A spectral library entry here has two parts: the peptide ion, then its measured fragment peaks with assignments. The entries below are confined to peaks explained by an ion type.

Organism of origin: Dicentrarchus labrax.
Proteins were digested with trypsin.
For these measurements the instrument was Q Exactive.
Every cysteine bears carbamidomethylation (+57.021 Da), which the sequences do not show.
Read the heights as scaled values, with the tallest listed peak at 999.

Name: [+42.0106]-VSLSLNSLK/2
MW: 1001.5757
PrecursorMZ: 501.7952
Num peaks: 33
72.08 447 imm. V
84.08 127 imm. K-NH3
86.10 999 imm. L/I
87.06 52 imm. N
114.09 918 a1
129.10 170 y1-H2O
130.09 90 y1-NH3
142.09 341 b1
147.11 172 y1
201.12 273 a2
202.08 35 int NS
211.11 115 b2-H2O
229.12 179 b2
260.20 67 y2
270.14 75 int SLS-H2O
288.16 47 int SLS
297.15 38 int SLN-H2O
314.21 33 a3
315.17 75 int SLN
324.19 96 b3-H2O
342.20 52 b3
347.23 127 y3
402.20 61 int SLNS
411.22 34 b4-H2O
422.25 37 y8-H2O++
444.24 36 y4-NH3
461.27 153 y4
574.36 155 y5
644.36 27 y6-NH3
661.39 667 y6
774.47 59 y7
843.49 25 y8-H2O
861.50 139 y8
Conf.: almost certain

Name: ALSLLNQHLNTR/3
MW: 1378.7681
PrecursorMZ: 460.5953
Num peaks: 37
101.07 30 imm. Q
110.07 85 imm. H
112.09 40 imm. R-NH3
157.13 999 a2
158.09 42 y1-NH3
173.13 510 int LS-CO
175.12 170 y1
183.11 40 int LS-H2O
185.13 243 b2
201.12 324 int LS
228.13 66 int LN
243.11 44 int NQ
254.15 47 b3-H2O
272.16 50 b3
276.17 60 y2
296.20 37 int LSL-H2O
314.21 63 int LSL
320.68 55 y5++
375.70 52 y6-H2O++
376.19 43 y6-NH3++
390.21 205 y3
433.22 47 y7-NH3++
441.73 143 y7++
486.27 46 y4-NH3
489.76 59 y8-NH3++
493.25 33 int LNQH
498.27 242 y8++
503.29 302 y4
554.81 59 y9++
589.82 80 y10-NH3++
598.33 209 y10++
640.35 449 y5
751.38 62 y6-NH3
768.41 205 y6
865.42 66 y7-NH3
882.45 325 y7
995.54 144 y8
Conf.: almost certain

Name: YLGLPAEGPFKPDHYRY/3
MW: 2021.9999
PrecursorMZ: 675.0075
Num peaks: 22
141.10 137 int PA-CO
155.08 61 int GP
169.10 187 int PA
249.16 999 a2
277.15 495 b2
298.14 137 int PAE
334.18 735 b3
355.16 88 int PAEG
373.22 65 int PFK
501.25 64 y3
638.30 531 y4
640.31 176 y10++
704.83 61 y11++
705.34 79 y11++ 13C
740.35 99 y12++
788.88 774 y13++
850.38 681 y6
873.93 209 y15++
978.48 111 y7
1222.60 211 y9
1279.62 218 y10
1408.66 68 y11
Conf.: almost certain

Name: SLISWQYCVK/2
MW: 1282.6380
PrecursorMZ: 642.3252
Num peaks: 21
101.07 181 imm. Q
129.10 305 y1-H2O
130.09 268 y1-NH3
133.04 105 imm. C(cam)
136.08 327 imm. Y
147.11 284 y1
159.09 215 imm. W
173.13 998 a2
183.11 82 b2-H2O
201.12 999 b2
274.12 107 int SW
314.21 95 b3
324.10 73 int YC
402.18 61 int SWQ
406.21 163 y3
569.28 242 y4
680.31 78 y5-NH3
697.33 102 y5
883.42 227 y6
970.44 416 y7
1083.52 127 y8
Conf.: almost certain

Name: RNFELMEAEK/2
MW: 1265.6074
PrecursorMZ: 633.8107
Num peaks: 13
102.06 475 imm. E
129.10 999 y1-H2O
130.09 427 y1-NH3
147.11 756 y1
258.15 459 y2-H2O
276.15 244 y2
347.19 315 y3
547.26 272 b4
660.34 394 b5
791.38 456 b6
920.42 722 b7
991.46 491 b8
1120.50 391 b9
Conf.: almost certain